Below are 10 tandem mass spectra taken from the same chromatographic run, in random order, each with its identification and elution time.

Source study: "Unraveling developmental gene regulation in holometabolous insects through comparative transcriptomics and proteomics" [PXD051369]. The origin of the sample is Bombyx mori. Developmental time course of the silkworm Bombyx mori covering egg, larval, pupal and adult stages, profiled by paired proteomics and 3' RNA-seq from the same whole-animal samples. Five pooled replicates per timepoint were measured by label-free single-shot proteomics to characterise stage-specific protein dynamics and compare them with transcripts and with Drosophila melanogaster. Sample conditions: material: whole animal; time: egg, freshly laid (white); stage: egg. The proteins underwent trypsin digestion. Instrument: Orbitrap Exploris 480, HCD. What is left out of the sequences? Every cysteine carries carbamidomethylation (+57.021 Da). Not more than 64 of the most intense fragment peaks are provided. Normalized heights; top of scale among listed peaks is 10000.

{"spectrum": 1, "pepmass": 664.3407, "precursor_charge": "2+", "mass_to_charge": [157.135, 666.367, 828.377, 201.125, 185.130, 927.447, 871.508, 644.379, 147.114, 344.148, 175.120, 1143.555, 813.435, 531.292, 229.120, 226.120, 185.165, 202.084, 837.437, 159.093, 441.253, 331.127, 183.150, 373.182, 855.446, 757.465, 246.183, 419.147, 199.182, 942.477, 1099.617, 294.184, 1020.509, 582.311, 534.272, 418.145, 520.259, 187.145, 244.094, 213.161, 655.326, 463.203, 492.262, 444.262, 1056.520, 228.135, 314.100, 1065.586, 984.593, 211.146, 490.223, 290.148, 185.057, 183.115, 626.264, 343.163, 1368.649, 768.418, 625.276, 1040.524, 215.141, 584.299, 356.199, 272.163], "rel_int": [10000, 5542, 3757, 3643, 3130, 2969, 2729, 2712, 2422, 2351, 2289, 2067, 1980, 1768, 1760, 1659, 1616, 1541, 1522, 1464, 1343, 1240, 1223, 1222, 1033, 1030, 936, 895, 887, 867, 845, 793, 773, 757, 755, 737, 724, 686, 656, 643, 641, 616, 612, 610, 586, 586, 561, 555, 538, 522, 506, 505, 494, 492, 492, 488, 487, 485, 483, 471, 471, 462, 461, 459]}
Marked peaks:
y1	147.114
y2	294.184
y3	441.253
y5	666.367
y6	813.435
y7	942.477
y8	1056.520
y9	1143.555
b2	185.130
b3	272.163
a2	157.135
internal-SNE	331.127
internal-FPQF	520.259
Call: AISNEFPQFFK
Assignment confidence: almost certain
Recorded at 103.8 min

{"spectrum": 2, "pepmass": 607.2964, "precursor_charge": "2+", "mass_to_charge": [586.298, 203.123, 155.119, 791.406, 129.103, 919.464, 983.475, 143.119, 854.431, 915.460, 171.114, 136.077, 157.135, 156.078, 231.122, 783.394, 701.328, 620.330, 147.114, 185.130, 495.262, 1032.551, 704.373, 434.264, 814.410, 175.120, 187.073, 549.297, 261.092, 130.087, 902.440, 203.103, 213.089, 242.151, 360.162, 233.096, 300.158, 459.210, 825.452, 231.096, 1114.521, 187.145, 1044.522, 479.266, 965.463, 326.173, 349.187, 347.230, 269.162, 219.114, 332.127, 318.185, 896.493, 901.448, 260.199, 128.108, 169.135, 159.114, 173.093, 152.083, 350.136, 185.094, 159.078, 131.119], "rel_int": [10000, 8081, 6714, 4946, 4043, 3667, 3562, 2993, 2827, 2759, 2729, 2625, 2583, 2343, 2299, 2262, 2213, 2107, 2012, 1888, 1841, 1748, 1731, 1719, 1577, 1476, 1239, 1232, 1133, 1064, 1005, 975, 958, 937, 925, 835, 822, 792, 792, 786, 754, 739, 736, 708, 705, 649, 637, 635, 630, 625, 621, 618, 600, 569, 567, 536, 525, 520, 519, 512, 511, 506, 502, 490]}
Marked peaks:
y1	147.114
y2	260.199
y3	347.230
y4	434.264
y5	549.297
y6	620.330
y7	783.394
y8	854.431
y9	983.475
y10	1114.521
b3	360.162
y1-H2O	129.103
y1-NH3	130.087
y9-H2O	965.463
a2	203.123
internal-YAD	350.136
imm(Y)	136.077
Call: VMEAYADSSIK
Assignment confidence: almost certain
Recorded at 51.7 min

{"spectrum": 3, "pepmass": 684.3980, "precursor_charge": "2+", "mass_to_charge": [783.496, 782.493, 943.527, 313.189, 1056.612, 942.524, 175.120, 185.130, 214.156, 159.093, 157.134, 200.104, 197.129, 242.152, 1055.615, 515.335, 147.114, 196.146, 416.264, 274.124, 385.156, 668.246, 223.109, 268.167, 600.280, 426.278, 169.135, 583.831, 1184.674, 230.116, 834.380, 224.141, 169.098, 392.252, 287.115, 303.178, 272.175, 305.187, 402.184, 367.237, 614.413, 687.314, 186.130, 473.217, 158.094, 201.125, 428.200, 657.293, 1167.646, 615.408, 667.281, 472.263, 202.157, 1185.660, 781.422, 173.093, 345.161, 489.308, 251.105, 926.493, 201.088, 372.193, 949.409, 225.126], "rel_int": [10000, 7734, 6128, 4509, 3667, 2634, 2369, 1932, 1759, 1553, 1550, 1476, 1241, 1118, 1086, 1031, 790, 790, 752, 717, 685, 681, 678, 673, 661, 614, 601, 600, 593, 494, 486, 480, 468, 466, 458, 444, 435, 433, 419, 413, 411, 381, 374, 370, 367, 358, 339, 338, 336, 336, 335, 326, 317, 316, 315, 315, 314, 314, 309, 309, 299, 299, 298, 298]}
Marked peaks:
y1	175.120
y2	303.178
y3	416.264
y4	515.335
y7	782.493
y8	942.524
y9	1055.615
b2	185.130
b3	313.189
b4	426.278
y1-NH3	158.094
y10-NH3²⁺	583.831
a2	157.134
internal-PAV	268.167
internal-PAVV	367.237
internal-QLC	402.184
internal-CPAV	428.200
internal-AQLC	473.217
Call: LAQLCPAVVLQR
Assignment confidence: almost certain
Recorded at 91.8 min

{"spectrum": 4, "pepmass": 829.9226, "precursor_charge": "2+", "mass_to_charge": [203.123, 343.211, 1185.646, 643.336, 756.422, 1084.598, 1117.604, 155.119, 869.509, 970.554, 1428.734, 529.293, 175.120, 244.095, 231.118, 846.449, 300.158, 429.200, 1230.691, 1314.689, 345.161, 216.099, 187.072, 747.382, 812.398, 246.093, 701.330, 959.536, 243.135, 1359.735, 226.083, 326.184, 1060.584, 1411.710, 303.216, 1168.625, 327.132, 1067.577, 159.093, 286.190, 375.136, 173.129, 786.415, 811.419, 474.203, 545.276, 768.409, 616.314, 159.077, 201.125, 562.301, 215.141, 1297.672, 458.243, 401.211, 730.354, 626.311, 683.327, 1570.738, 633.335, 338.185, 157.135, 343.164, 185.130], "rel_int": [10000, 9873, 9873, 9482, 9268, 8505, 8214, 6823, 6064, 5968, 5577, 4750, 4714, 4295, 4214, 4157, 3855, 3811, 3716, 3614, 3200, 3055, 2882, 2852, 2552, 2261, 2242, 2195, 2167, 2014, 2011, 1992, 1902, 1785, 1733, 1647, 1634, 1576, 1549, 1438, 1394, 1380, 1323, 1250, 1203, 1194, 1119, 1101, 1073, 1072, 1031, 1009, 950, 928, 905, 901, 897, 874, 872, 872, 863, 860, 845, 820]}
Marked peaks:
y1	175.120
y3	343.211
y4	529.293
y5	643.336
y6	756.422
y7	869.509
y8	970.554
y9	1084.598
y10	1185.646
y11	1314.689
y12	1428.734
b2	231.118
b3	345.161
b4	474.203
y3-NH3	326.184
y5-NH3	626.311
y9-NH3	1067.577
y10-NH3	1168.625
y11-NH3	1297.672
y12-NH3	1411.710
a2	203.123
internal-TL	215.141
internal-TN	216.099
internal-NE-H2O	226.083
internal-NE	244.095
internal-MN	246.093
internal-MNE	375.136
imm(W)	159.093
Call: VMNETNTLINWPAR
Assignment confidence: almost certain
Recorded at 94.5 min

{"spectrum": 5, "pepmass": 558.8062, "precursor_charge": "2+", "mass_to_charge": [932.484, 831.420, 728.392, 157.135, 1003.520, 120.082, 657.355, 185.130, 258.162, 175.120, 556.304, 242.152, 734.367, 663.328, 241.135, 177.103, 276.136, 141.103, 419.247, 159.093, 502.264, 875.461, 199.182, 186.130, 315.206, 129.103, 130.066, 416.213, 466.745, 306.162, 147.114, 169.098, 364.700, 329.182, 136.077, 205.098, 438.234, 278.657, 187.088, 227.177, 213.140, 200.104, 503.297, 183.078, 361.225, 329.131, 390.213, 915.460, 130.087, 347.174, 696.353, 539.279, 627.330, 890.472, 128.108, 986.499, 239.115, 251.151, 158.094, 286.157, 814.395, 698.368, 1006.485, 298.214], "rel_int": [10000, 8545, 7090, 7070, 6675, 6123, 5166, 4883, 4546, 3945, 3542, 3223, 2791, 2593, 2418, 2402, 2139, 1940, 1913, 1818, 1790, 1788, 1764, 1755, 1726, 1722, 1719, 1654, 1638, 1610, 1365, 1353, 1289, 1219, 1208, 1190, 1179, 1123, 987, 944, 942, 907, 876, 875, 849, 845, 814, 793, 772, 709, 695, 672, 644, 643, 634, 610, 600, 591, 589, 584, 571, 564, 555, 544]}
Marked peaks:
y1	175.120
y2	306.162
y3	419.247
y4	556.304
y5	657.355
y5²⁺	329.182
y6	728.392
y6²⁺	364.700
y7	875.461
y7²⁺	438.234
y8	932.484
y8²⁺	466.745
y9	1003.520
y9²⁺	502.264
b2	185.130
b3	242.152
b7	698.368
y1-NH3	158.094
y4-NH3	539.279
y8-NH3	915.460
y9-NH3	986.499
a2	157.135
internal-GF-CO	177.103
internal-GF	205.098
internal-TH	239.115
internal-HL	251.151
internal-AGF	276.136
internal-AGFA	347.174
imm(F)	120.082
Call: IAGFATHLMR
Assignment confidence: almost certain
Recorded at 67.7 min

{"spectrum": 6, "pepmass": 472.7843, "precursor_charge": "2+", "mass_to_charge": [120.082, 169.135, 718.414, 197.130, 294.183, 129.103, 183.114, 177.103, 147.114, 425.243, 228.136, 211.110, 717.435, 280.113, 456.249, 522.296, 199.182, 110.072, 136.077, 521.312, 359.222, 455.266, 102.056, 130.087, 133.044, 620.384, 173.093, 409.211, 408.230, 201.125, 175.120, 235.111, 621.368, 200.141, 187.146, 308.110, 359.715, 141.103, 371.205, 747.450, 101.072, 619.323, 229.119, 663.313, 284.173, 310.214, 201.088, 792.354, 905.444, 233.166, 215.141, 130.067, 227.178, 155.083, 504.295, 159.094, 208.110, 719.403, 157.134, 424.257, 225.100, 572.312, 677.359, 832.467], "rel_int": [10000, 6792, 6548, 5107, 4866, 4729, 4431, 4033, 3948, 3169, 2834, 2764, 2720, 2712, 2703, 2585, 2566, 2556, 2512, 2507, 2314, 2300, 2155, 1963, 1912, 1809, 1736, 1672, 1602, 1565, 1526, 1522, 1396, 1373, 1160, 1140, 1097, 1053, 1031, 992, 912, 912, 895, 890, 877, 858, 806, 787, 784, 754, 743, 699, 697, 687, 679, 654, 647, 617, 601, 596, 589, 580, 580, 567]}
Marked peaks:
y1	147.114
y2	294.183
y3	408.230
y4	521.312
y5	620.384
y6	717.435
y6²⁺	359.222
b2	228.136
b4	424.257
y1-H2O	129.103
y1-NH3	130.087
b2-NH3	211.110
a2	200.141
internal-PVI	310.214
imm(F)	120.082
Call: LNPVINFK
Assignment confidence: almost certain
Recorded at 82.1 min

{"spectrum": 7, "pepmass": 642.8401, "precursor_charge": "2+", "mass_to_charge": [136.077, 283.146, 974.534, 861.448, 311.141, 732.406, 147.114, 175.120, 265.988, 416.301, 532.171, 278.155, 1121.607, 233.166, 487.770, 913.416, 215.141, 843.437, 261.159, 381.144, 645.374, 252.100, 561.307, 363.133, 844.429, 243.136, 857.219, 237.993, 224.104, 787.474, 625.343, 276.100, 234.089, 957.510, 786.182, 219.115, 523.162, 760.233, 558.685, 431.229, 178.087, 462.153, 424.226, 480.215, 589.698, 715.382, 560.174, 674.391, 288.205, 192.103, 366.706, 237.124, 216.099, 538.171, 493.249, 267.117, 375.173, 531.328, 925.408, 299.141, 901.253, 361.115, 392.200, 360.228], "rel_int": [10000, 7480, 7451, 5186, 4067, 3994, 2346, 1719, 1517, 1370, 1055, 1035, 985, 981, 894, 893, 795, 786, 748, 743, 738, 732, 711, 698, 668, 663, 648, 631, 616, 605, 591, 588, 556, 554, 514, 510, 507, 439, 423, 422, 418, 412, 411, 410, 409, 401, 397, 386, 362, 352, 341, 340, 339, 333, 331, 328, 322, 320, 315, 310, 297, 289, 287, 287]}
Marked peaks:
y1	175.120
y2	288.205
y3	416.301
y4	531.328
y5	645.374
y6	732.406
y6²⁺	366.706
y7	861.448
y7²⁺	431.229
y8	974.534
y8²⁺	487.770
y9	1121.607
y9²⁺	561.307
b2	311.141
b3	424.226
y6-NH3	715.382
y7-H2O	843.437
y7-NH3	844.429
y8-NH3	957.510
a2	283.146
internal-LE-CO	215.141
internal-FL-CO	233.166
internal-LE	243.136
internal-FL	261.159
imm(Y)	136.077
Call: YFLESNDKIR
Assignment confidence: highly likely
Recorded at 57.4 min

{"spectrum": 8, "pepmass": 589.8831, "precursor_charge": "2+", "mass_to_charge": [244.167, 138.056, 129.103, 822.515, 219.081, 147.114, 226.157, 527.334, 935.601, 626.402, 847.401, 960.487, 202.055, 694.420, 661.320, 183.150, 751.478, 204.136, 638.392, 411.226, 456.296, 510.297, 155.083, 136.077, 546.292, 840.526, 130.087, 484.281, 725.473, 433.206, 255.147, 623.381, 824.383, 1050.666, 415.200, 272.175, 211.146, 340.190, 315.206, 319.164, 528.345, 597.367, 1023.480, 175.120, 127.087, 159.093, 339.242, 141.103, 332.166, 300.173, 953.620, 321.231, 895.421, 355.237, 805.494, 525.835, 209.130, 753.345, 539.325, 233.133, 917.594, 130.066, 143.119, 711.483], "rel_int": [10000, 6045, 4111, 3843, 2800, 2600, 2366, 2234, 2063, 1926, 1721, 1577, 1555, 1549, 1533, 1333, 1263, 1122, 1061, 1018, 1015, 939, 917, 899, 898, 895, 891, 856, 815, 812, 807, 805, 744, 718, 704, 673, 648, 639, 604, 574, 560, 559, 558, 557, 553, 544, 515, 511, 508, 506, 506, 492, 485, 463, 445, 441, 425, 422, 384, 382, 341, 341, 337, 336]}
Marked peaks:
y1	147.114
y2	244.167
y7	711.483
y8	840.526
y9	953.620
y10	1050.666
y10²⁺	525.835
b2	226.157
b3	339.242
b5	539.325
b6	638.392
b7	751.478
b8	822.515
b9	935.601
y1-H2O	129.103
y1-NH3	130.087
b2-NH3	209.130
b3-H2O	321.231
b8-NH3	805.494
b9-H2O	917.594
internal-PIE	340.190
internal-AVLA	355.237
internal-PIEA	411.226
internal-PIEAV	510.297
internal-PIEAVL	623.381
Call: KPIEAVLAIPK
Assignment confidence: almost certain
Recorded at 77.3 min

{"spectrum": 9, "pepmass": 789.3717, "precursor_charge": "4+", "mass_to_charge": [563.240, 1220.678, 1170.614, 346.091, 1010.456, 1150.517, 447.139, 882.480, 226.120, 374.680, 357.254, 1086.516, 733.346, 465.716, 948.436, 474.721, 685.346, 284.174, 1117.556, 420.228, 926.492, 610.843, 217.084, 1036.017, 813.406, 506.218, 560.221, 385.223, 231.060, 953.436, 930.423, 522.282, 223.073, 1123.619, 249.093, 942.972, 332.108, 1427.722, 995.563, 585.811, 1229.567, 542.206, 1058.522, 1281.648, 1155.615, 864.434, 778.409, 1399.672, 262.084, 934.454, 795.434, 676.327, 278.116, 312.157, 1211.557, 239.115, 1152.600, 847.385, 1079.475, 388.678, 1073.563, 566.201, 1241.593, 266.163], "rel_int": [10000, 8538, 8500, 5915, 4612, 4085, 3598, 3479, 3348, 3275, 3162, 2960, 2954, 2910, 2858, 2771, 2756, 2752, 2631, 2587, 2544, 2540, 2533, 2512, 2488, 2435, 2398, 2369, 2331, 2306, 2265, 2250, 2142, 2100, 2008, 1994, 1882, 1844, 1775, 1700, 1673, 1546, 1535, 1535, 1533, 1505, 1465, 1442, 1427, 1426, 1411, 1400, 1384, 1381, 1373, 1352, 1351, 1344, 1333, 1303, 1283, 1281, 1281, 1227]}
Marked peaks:
y2	284.174
y3	385.223
y4	522.282
y5	685.346
y6	813.406
y7	926.492
y8	1073.563
y9	1170.614
y9²⁺	585.811
y11	1427.722
y12²⁺	778.409
y15²⁺	942.972
y16²⁺	1036.017
y17²⁺	1117.556
y19²⁺	1241.593
b5	560.221
y2-H2O	266.163
y9-H2O	1152.600
y10-NH3	1281.648
y15-NH3²⁺	934.454
b3-H2O	312.157
internal-DDD	346.091
internal-TDDD	447.139
Call: ITDDDLTM[+15.9949]YWDDVKEQPFLQYHTHK
Assignment confidence: almost certain
Recorded at 103.8 min

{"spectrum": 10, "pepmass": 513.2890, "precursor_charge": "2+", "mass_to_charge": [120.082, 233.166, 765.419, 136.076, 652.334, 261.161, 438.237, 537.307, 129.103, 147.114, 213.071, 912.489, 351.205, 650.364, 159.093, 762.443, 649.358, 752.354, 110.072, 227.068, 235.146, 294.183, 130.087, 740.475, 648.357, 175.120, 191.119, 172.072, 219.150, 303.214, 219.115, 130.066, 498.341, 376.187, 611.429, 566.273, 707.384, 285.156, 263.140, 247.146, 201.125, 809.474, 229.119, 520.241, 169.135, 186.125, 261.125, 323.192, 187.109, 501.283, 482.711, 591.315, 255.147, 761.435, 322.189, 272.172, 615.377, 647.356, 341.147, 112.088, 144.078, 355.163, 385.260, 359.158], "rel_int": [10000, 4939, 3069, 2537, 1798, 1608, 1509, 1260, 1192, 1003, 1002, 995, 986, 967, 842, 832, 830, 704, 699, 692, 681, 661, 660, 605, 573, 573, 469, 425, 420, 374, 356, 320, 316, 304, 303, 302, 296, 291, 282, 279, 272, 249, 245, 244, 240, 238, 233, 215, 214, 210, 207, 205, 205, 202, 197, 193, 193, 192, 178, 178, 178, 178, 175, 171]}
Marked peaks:
y1	147.114
y2	294.183
y3	351.205
y4	438.237
y5	537.307
y6	652.334
y7	765.419
y8	912.489
b2	261.161
y1-H2O	129.103
y1-NH3	130.087
a2	233.166
internal-VS	187.109
internal-LD-CO	201.125
internal-LD	229.119
internal-DVSG	359.158
internal-FLD	376.187
imm(F)	120.082
Call: LFLDVSGFK
Assignment confidence: almost certain
Recorded at 101.9 min